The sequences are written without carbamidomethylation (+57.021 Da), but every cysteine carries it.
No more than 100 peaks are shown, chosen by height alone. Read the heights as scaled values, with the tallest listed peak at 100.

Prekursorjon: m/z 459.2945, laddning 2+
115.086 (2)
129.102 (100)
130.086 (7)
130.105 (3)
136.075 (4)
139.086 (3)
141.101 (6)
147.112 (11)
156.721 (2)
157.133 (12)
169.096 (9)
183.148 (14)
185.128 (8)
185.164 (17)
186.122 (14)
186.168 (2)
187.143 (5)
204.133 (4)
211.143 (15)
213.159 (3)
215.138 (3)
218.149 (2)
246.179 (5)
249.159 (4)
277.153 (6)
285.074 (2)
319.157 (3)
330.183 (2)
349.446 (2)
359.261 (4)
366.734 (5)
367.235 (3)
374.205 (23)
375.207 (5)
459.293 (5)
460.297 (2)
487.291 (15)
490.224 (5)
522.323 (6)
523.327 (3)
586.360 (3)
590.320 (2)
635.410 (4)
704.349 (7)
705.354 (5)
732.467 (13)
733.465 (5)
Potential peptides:
#1 GKPIYLVK (firm, 99%)
Modified residues: none | Formula: C45H76N10O10 | Calculated mass: 916.5746 Da | Precursor mass error: -0.2 ppm | Intensity explained: 64% | Bonds covered: 6 of 7
Labelled peaks: y1-H2O = 129.10; internal PIY = 374.21; internal PIYL = 487.29; b2 = 186.12; y6 = 732.47; y1 = 147.11; b2-NH3 = 169.10; y1-NH3 = 130.09; y4 = 522.32; y6++ = 366.73; internal PIY iso1 = 375.21; p++ = 459.29; y2 = 246.18; y6 iso1 = 733.47; imm Y = 136.08; y5 = 635.41; y3 = 359.26; y6++ iso1 = 367.24; y1-H2O iso1 = 130.11; internal PIYLV = 586.36; y4 iso1 = 523.33

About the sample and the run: The proteins had been digested by trypsin. MS/MS on Q Exactive, fragmentation by HCD.